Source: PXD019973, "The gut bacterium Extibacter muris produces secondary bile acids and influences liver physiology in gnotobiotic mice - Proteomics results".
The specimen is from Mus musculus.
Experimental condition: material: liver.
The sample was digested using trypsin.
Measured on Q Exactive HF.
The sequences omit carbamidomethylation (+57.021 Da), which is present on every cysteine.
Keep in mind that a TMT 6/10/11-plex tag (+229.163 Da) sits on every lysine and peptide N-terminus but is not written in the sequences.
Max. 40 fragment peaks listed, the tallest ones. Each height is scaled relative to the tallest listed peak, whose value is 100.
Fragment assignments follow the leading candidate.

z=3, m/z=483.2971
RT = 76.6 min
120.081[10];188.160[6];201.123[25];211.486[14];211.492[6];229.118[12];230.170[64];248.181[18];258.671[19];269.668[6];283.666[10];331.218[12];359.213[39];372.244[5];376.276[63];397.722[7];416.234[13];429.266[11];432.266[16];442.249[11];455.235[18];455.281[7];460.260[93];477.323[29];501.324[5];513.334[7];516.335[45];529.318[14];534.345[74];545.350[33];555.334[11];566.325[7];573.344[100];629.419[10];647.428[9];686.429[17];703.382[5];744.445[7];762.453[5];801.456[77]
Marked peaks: {"y1 +K": 376.276, "y2 +T": 477.323, "y3 +G": 534.345, "y4 +L": 647.428, "y5 +D": 762.453, "b1 +E": 359.213, "b2 +T": 460.260, "b3 +L": 573.344, "b4 +I": 686.429, "b5 +D": 801.456, "y3-H2O": 516.335, "y3-H2O++": 258.671, "y4-H2O": 629.419, "y5-H2O": 744.445, "y6-H2O++": 429.266, "b2-H2O": 442.249, "b3-H2O": 555.334, "a1": 331.218, "a2": 432.266, "ID-CO internal": 201.123, "ID internal": 229.118, "tag ion": 230.170}
Suggested sequence: ETLIDLGTK
Probability correct: 99%
Runners-up: none
Theoretical neutral mass: 1446.8699 Da | Precursor mass error: -0.3 ppm | Bonds covered: 8 of 8 | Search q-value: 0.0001 | Protein: Carbamoyl-phosphate synthase [ammonia], mitochondrial (Cps1, Q8C196) | Residues: 604-612 | Neutral mass: 1446.869 Da